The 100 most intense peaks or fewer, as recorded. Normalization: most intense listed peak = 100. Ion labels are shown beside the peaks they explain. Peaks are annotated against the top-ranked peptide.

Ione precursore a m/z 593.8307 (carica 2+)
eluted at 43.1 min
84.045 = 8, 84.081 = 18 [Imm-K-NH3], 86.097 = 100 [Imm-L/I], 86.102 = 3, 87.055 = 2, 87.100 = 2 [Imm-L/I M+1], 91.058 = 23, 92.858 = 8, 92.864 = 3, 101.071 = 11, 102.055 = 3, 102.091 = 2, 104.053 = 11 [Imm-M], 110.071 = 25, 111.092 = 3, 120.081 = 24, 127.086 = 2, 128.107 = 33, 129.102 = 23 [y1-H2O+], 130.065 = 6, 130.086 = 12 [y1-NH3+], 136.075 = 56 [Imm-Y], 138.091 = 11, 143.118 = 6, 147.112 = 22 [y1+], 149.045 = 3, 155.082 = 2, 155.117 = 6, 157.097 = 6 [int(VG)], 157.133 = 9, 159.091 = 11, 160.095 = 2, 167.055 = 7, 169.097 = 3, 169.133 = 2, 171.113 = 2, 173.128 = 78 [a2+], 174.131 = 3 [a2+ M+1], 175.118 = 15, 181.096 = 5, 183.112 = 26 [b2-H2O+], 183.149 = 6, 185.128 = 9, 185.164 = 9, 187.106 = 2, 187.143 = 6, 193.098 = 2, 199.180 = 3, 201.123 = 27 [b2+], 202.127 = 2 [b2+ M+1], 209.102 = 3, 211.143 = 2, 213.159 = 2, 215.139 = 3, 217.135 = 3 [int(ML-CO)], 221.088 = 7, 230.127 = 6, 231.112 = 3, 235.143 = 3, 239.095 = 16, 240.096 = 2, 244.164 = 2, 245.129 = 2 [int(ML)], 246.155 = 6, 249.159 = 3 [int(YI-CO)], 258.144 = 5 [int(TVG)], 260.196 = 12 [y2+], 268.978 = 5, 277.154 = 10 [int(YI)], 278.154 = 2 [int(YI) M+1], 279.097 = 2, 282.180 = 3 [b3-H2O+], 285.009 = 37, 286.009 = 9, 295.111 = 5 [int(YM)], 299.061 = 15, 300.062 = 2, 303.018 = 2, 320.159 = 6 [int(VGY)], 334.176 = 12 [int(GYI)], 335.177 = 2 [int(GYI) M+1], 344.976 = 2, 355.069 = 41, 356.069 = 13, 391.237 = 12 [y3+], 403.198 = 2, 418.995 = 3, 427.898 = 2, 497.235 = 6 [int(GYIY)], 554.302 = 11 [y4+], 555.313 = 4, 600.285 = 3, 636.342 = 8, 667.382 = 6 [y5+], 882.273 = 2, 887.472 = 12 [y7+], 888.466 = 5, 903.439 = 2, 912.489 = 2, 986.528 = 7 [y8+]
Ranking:
- VTVGYIYMLK: near certain
Formula: C57H91N11O14S; Monoisotopic mass: 1185.6468 Da; Error: +0.1 ppm; Matched intensity: 51%; Cleavages seen: 7 of 9; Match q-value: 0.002; Neutral mass: 1185.647 Da; Order not shown by the fragments: V1-T2, G4-Y5

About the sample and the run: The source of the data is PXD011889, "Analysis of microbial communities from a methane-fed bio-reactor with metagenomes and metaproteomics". Recorded for this sample: organism: bioreactor microbial community (Methylocystis, Pseudoxanthomonas, Meiothermus); treatment: methane with selenate as electron acceptor. Proteins were cut into peptides with trypsin. Recorded with HCD fragmentation (instrument: Q Exactive Plus).